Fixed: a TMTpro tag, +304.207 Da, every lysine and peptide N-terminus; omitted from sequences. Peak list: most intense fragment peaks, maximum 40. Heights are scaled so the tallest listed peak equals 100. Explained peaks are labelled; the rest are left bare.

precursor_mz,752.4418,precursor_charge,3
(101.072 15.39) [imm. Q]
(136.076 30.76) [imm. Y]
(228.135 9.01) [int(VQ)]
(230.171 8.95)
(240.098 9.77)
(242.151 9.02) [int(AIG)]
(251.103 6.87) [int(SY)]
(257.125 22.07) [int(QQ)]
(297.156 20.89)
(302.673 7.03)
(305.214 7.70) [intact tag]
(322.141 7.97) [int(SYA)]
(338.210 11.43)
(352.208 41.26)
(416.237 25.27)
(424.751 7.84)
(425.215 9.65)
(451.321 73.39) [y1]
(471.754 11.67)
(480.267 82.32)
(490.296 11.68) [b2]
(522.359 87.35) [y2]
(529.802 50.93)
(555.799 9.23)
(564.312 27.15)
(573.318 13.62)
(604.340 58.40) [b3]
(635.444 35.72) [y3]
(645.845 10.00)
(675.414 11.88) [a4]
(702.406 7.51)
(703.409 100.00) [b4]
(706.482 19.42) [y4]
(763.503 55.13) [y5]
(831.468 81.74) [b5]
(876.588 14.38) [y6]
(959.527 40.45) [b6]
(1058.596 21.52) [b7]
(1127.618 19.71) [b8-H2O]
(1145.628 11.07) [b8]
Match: GQNVQQVSYAIGALAK
Est. probability: 99%
Chemical formula: C88[13C]14H169N23[15N]4O29; Error: +4.7 ppm; Intensity explained: 68%; Bond coverage: 13 of 15; Organism: Mus musculus

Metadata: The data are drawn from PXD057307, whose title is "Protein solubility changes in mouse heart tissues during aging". The sample originates from Mus musculus. The sample: material: heart tissue; fraction: 31. Proteolysis was carried out with trypsin. Spectra were recorded on Q Exactive HF using HCD fragmentation.